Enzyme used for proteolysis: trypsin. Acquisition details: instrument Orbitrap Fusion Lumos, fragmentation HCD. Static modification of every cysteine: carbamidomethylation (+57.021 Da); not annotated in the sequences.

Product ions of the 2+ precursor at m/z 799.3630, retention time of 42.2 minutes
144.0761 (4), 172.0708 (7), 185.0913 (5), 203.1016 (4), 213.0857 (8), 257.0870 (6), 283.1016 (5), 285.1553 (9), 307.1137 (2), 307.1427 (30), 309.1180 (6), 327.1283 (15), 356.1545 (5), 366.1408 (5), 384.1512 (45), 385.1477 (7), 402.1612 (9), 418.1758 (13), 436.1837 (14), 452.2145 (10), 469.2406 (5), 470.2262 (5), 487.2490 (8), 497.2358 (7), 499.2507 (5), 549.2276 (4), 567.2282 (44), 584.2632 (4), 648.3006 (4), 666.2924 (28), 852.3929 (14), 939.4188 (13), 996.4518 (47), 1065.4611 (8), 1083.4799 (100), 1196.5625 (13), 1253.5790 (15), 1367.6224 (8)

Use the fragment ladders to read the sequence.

Since the precursor at m/z 799.3630 has charge 2+, its neutral mass is 1596.711 Da.

Take water plus a proton (19.018) as the start and read the y series from the C-terminus:
y2 307.1427: +288.1249 = a gap, perhaps C(+57.02) + K
y3 436.1837: +129.0410 = E
y4 567.2282: +131.0445 = M
y5 666.2924: +99.0642 = V
y7 852.3929: +186.1005 = a gap, perhaps S + V
y8 939.4188: +87.0259 = S
y9 996.4518: +57.0330 = G
y10 1083.4799: +87.0281 = S
y11 1196.5625: +113.0826 = L/I
y12 1253.5790: +57.0165 = G
y13 1367.6224: +114.0434 = N
Gap from the last y ion to MH+: 230.10 = a gap, perhaps E + T, or M + V

Reading, N- to C-terminus: [gap 230.10]NGLSGS[gap 186.1005]VME[gap 288.1249] (unresolved stretches are given as masses). L = Leu or Ile.

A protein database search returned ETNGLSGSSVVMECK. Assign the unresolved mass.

230.10: ET, 230.090 by calculation
186.1005: SV, 186.100 by calculation
288.1249: C[+57.0215]K, 288.126 by calculation
Its calculated mass is 1596.712 Da, and the precursor gives 1596.711.

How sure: 99%
Ions assigned: 307.1427 -> y2; 436.1837 -> y3; 567.2282 -> y4; 666.2924 -> y5; 852.3929 -> y7; 939.4188 -> y8; 996.4518 -> y9; 1083.4799 -> y10; 1196.5625 -> y11; 1253.5790 -> y12; 1367.6224 -> y13; 402.1612 -> b4; 418.1758 -> y3-H2O; 1065.4611 -> y10-H2O; 213.0857 -> b2-H2O; 327.1283 -> b3-H2O; 384.1512 -> b4-H2O; 497.2358 -> b5-H2O; 584.2632 -> b6-H2O; 203.1016 -> a2; 144.0761 -> internal-NG-CO; 172.0708 -> internal-NG; 285.1553 -> internal-NGL